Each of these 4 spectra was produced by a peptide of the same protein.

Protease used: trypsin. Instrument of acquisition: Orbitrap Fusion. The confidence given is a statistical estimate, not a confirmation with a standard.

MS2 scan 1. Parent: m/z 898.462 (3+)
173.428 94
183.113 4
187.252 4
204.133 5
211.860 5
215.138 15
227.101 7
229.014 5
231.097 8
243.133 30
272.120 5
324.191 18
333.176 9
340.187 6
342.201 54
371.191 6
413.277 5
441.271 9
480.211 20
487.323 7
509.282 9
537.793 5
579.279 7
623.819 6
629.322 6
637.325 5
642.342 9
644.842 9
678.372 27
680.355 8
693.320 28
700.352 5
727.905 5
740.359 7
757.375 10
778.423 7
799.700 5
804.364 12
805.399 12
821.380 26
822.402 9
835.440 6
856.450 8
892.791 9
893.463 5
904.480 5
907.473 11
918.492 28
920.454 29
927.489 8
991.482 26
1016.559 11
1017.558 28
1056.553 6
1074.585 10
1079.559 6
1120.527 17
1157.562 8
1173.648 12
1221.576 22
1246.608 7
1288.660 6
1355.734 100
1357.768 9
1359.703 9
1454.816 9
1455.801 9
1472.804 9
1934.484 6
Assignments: 204.133 (y2), 215.138 (internal LT), 231.097 (internal TE), 333.176 (y3), 371.191 (internal VGVD), 480.211 (y4), 509.282 (b9²⁺), 537.793 (b10²⁺), 579.279 (y5), 629.322 (y6-CH4SO), 642.342 (b6), 644.842 (b12²⁺), 680.355 (b13²⁺), 693.320 (y6), 727.905 (b14-H2O²⁺), 778.423 (b15-H2O²⁺), 805.399 (b7), 821.380 (y7), 856.450 (y8-CH4SO), 892.791 (p-NH3³⁺), 918.492 (b8), 920.454 (y8), 927.489 (y9-CH4SO), 991.482 (y9), 1017.558 (b9), 1074.585 (b10), 1120.527 (y10), 1173.648 (b11), 1221.576 (y11), 1288.660 (b12), 1359.703 (b13), 1472.804 (b14)
Best candidate: KVGEDIYIVGVDALTEAVQNVM(+15.99)EGK
Certainty: 99%
Probable co-eluting peptide: ELVVPEIIDSVDGLVAK (2+, m/z 898.51): 243.133 (b2), 342.201 (b3), 441.271 (b4), 487.323 (y5), 1016.559 (y10), 1355.734 (y13)

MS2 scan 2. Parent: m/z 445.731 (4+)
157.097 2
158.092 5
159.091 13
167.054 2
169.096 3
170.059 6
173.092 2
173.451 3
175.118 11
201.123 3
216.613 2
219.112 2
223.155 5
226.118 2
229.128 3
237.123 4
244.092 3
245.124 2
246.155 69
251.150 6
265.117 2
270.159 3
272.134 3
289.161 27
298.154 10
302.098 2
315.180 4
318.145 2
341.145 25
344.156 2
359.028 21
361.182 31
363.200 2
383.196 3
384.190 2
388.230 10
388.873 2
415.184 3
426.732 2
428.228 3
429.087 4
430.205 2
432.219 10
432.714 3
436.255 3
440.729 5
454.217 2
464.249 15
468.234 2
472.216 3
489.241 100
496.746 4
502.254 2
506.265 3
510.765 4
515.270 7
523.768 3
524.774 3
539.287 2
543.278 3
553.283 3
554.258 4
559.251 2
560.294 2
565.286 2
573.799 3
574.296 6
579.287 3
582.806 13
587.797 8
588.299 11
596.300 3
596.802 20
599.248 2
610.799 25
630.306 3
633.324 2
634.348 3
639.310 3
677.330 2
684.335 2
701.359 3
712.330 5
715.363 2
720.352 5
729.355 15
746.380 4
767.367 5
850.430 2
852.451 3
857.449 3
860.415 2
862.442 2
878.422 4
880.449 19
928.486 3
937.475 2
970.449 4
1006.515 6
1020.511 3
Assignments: 157.097 (internal VG), 158.092 (b2²⁺), 159.091 (W immonium), 173.092 (internal AT), 175.118 (y1), 216.613 (y4²⁺), 229.128 (y2-NH3), 237.123 (internal TY-CO), 244.092 (internal GAD), 245.124 (y5²⁺), 246.155 (y2), 265.117 (internal TY), 298.154 (b2-NH3), 302.098 (internal DEG), 315.180 (b2), 344.156 (y3-NH3), 361.182 (y3), 415.184 (internal DEGI), 430.205 (b3), 432.219 (y4), 464.249 (internal KATY), 472.216 (y5-NH3), 489.241 (y5), 506.265 (b9-H2O²⁺), 515.270 (b9²⁺), 559.251 (b4), 587.797 (b10-H2O²⁺), 588.299 (b10-H2O²⁺+i), 596.802 (b10²⁺), 599.248 (b5-NH3), 701.359 (b13-H2O²⁺), 712.330 (b6-NH3), 729.355 (b6), 857.449 (b7), 928.486 (b8)
Best candidate: WKDEGIKATYVGADAR
Certainty: 99%
Probable co-eluting peptide: HIGKDTDIPAGDIGVGGR (4+, m/z 445.24): 251.150 (b2), 289.161 (y3), 388.230 (y4), 767.367 (b7), 880.449 (b8)

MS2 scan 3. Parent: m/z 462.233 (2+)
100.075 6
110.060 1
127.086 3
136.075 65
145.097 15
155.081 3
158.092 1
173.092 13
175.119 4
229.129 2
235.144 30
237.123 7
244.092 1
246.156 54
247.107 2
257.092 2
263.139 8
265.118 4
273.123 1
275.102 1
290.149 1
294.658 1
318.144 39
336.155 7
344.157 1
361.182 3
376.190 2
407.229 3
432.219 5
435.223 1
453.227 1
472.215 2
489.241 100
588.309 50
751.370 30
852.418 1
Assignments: 136.075 (Y immonium), 145.097 (a2), 155.081 (b2-H2O), 158.092 (y1-NH3), 173.092 (b2), 175.119 (y1), 229.129 (y2-NH3), 235.144 (internal YV-CO), 237.123 (internal TY-CO), 244.092 (internal GAD), 246.156 (y2), 247.107 (internal TY-H2O), 263.139 (internal YV), 265.118 (internal TY), 294.658 (y6²⁺), 318.144 (b3-H2O), 336.155 (b3), 344.157 (y3-NH3), 361.182 (y3), 376.190 (y7²⁺), 407.229 (a4), 432.219 (y4), 435.223 (b4), 453.227 (p-H2O²⁺), 472.215 (y5-NH3), 489.241 (y5), 588.309 (y6), 751.370 (y7), 852.418 (y8)
Best candidate: ATYVGADAR
Certainty: 99%

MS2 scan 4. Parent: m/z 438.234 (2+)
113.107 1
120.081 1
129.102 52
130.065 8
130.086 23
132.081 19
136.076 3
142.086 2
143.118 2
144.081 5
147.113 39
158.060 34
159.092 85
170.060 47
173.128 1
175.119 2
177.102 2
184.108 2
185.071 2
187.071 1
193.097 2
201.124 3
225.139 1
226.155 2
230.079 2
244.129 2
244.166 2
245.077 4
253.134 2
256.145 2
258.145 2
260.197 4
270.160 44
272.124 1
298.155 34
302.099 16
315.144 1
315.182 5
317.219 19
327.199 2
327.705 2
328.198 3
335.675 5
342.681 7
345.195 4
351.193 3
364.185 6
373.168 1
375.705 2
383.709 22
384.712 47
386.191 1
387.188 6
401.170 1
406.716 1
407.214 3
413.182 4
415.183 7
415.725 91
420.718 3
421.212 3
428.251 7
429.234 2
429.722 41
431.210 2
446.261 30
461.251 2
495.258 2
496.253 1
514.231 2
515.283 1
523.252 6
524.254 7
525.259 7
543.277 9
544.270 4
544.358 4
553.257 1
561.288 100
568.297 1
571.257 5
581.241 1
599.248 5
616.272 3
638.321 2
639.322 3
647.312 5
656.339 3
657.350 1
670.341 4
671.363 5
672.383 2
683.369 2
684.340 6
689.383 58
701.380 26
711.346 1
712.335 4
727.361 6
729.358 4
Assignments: 129.102 (y1-H2O), 130.086 (y1-NH3), 147.113 (y1), 159.092 (W immonium), 187.071 (internal EG), 244.129 (internal KD), 245.077 (internal DE), 260.197 (y2), 298.155 (b2-NH3), 302.099 (internal DEG), 315.182 (b2), 317.219 (y3), 345.195 (y6²⁺), 413.182 (b3-NH3), 415.183 (internal DEGI), 428.251 (y4-H2O), 429.234 (p-H2O²⁺), 429.722 (p-NH3²⁺), 446.261 (y4), 543.277 (y5-H2O), 561.288 (y5), 599.248 (b5-NH3), 616.272 (b5), 689.383 (y6), 711.346 (b6-H2O), 712.335 (b6-NH3), 729.358 (b6)
Best candidate: WKDEGIK
Certainty: 99%

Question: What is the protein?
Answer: D-galactose/methyl-galactoside binding periplasmic protein MglB (CLOSTASPAR_03035, C0D198, [Clostridium] asparagiforme).

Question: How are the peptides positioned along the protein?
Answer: WKDEGIK (211-217), WKDEGIKATYVGADAR (211-226), ATYVGADAR (218-226), KVGEDIYIVGVDALTEAVQNVMEGK (337-361).

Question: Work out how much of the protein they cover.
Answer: 41 of 414 residues covered (10%).